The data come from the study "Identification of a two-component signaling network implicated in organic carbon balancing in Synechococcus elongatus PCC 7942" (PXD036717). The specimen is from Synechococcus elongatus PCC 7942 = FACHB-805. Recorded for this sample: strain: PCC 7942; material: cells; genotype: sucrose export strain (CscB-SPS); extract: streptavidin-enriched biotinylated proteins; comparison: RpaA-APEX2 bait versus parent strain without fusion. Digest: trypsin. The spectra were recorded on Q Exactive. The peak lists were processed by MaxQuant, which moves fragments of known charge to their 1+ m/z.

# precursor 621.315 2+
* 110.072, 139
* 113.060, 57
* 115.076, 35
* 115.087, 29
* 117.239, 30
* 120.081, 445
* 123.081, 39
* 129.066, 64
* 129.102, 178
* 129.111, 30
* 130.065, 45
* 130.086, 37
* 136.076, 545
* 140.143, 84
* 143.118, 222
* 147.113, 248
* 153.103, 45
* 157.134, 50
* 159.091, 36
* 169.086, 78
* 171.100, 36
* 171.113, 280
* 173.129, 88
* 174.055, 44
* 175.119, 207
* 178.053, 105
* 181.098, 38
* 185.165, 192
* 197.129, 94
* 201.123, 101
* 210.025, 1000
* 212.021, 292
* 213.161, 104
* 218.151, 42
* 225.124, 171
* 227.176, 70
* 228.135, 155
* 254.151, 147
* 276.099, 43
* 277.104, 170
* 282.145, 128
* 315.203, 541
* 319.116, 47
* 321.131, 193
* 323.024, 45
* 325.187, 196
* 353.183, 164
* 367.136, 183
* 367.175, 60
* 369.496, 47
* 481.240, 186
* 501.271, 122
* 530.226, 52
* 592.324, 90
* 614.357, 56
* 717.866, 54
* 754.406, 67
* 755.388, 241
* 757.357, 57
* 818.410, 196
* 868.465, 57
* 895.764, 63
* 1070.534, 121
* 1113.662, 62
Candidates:
  [Gln->pyro-Glu]-QLGAAGM[Oxidation]LADPAK - 99%
Modified residues: cyclisation to pyroglutamate on the N-terminus and oxidation on M7
Molecular formula: C53H88N14O18S
Calculated monoisotopic mass: 1240.6122 Da
Share of listed intensity explained: 30%
Backbone bonds with an ion: 10 of 12
Neutral mass: 1240.615 Da
Assigned peaks:
129.102: y1-H2O
130.086: y1-NH3
147.113: y1
197.129: a2
201.123: y2-NH3
218.151: y2
225.124: b2
254.151: a3
282.145: b3
315.203: y3
325.187: a4
353.183: b4
481.240: b6
501.271: y5
614.357: y6
754.406: y8-CH4SO
818.410: y8